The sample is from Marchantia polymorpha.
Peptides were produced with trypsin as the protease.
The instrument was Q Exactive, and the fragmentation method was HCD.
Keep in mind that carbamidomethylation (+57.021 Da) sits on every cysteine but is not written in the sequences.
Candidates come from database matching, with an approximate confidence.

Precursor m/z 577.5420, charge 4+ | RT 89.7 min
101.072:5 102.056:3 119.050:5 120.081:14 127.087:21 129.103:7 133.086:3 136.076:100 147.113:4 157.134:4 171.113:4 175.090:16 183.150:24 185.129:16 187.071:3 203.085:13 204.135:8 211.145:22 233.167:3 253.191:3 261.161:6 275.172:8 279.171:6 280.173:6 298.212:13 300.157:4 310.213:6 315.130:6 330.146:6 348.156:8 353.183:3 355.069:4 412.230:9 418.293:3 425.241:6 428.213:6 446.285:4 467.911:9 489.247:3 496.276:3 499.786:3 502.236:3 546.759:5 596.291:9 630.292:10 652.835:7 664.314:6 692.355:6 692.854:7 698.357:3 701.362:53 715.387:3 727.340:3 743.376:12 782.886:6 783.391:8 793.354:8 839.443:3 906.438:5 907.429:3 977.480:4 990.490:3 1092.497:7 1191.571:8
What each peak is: Imm-Q 101.07, Imm-E 102.06, y1-18 129.10, Imm-Y 136.08, y1 147.11, int. AL-28 157.13, int. LG 171.11, a2 175.09, int. PL-28 183.15, int. AL 185.13, int. GE 187.07, b2 203.09, y2 204.14, int. PL 211.15, y3 275.17, int. LGE 300.16, int. PLV 310.21, int. GEQ 315.13, y4 412.23, int. PLVD 425.24, int. LGEQ 428.21, y13^3 467.91, y9^2 489.25, int. PLVDA 496.28, b5 502.24, y10^2 546.76, y11^2 596.29, b6 630.29, y12^2 652.84, y6 664.31, y13-18^2 692.36, y13-17^2 692.85, y13^2 701.36, b7 743.38, y14^2 782.89, y14^2 M+1 783.39, y7 793.35, y15^2 839.44, b8 906.44, y9 977.48, y10 1092.50, y11 1191.57
Sequences that fit:
#1 AMLGEQLYPLVDALEHDHAGK (prob. 99%)
Mods: none | Elemental formula: C102H159N27O32S | Share of listed intensity explained: 78% | Backbone bonds with an ion: 15 of 20 | Stretches of unproven order: A1-M2, L3-E5, A13-L14, H16-D17